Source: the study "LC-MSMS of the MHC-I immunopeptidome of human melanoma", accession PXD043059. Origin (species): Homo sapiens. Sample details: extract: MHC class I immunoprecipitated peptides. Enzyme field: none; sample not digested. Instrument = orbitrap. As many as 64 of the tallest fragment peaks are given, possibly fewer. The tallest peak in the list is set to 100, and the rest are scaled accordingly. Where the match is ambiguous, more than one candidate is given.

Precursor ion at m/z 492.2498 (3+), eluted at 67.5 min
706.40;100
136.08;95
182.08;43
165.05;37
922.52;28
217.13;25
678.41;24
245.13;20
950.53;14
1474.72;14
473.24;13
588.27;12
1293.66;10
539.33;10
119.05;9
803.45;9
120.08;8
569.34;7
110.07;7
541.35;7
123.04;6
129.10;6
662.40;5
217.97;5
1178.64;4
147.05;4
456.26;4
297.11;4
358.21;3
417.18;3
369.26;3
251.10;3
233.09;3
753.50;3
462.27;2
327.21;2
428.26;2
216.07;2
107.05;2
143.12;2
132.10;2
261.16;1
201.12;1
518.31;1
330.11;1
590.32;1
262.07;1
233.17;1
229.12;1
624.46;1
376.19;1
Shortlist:
- AVREIHPFIDDY | 99%
Molecular formula: C68H99N17O20 | Calculated mass: 1473.7252 Da | Matched intensity: 78% | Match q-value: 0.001 | Protein: DNA-directed RNA polymerase I subunit RPA1 (POLR1A, O95602) | Protein positions: 1504-1515 | Organism: Homo sapiens | Precursor neutral mass: 1473.728 Da
Annotated peaks:
110.07	H immonium
120.08	F immonium
136.08	Y immonium
143.12	a2
182.08	y1
201.12	ID-28 internal
217.13	PF-28 internal
229.12	ID internal
233.17	FI-28 internal
245.13	PF internal
261.16	FI internal
297.11	y2
327.21	b3
358.21	PFI internal
376.19	FID internal
428.26	a4
456.26	b4
473.24	PFID internal
541.35	a5
569.34	b5
588.27	PFIDD internal
678.41	a6
706.40	b6
803.45	b7
922.52	a8
950.53	b8
1178.64	b10
1293.66	b11